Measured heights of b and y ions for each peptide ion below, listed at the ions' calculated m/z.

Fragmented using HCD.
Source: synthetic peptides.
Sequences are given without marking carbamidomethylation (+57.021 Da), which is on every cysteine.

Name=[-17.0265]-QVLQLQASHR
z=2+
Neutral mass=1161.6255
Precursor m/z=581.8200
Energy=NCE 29
598.306,100 = y5
711.390,76 = y6
470.247,73 = y4
452.250,71 = b4
324.192,46 = b3
476.770,45 = y8++
399.210,42 = y3
420.228,29 = y7++
565.334,26 = b5
839.448,22 = y7
175.119,19 = y1
312.178,16 = y2
356.198,10 = y6++
764.430,6 = b7
693.393,4 = b6
211.108,2 = b2
952.532,2 = y8
988.521,2 = b9
299.656,1 = y5++

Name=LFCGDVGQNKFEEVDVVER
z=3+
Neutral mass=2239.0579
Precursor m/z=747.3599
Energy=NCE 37
502.298,100 = y4
1121.547,97 = y9
974.479,70 = y8
175.119,53 = y1
845.436,46 = y7
617.325,44 = y5
716.394,41 = y6
1363.685,25 = y11
403.230,24 = y3
1249.642,24 = y10
261.160,22 = b2
304.162,17 = y2
1548.765,15 = y13
774.886,12 = y13++
824.420,10 = y14++
910.445,8 = y16++
990.460,8 = y17++
421.190,6 = b3
625.325,4 = y10++
682.346,4 = y11++
1491.744,3 = y12
1647.834,3 = y14
593.239,2 = b5
881.934,2 = y15++
1063.994,2 = y18++
478.212,1 = b4

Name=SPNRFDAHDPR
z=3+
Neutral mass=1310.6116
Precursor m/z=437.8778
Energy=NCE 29
272.172,100 = y2
520.731,27 = b9++
717.331,23 = b6
788.369,15 = b7
175.119,12 = y1
463.217,6 = b8++
298.151,5 = y5++
262.632,4 = y4++
185.092,3 = b2
857.390,3 = y7
359.169,2 = b6++
455.236,2 = b4
524.258,2 = y4
564.271,2 = y9++
595.295,2 = y5
612.797,2 = y10++
387.199,1 = y3

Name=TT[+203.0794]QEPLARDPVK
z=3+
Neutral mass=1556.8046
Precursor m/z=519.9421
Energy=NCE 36
895.536,100 = y8
343.234,46 = y3
147.113,27 = y1
1024.579,22 = y9
448.272,11 = y8++
1152.637,11 = y10
576.822,9 = y10++
685.399,8 = y6
614.362,6 = y5
798.483,6 = y7
246.181,5 = y2
512.793,3 = y9++
458.261,1 = y4

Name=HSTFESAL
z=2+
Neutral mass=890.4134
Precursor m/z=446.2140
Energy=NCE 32
132.102,100 = y1
225.098,39 = b2
473.214,33 = b4
602.257,32 = b5
203.139,25 = y2
689.289,20 = b6
326.146,15 = b3
760.326,14 = b7

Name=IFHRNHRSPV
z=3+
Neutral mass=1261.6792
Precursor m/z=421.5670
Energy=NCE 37
575.305,100 = y9++
501.771,80 = y8++
215.139,65 = y2
709.374,37 = y6
595.331,21 = y5
458.272,19 = y4
302.171,16 = y3
433.241,16 = y7++
481.265,5 = b7++
805.422,4 = b6

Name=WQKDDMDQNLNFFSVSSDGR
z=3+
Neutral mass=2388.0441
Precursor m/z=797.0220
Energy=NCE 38
232.140,100 = y2
707.332,91 = y7
854.400,70 = y8
521.231,49 = y5
1001.469,38 = y9
1115.512,37 = y10
620.300,27 = y6
175.119,20 = y1
315.145,15 = b2
434.199,12 = y4
1228.596,9 = y11
581.235,7 = b9++
919.361,7 = b7
347.167,6 = y3
460.184,6 = b7++
673.294,6 = b5
1047.420,4 = b8
1161.463,4 = b9
804.334,3 = b6
261.119,2 = y5++
524.214,2 = b8++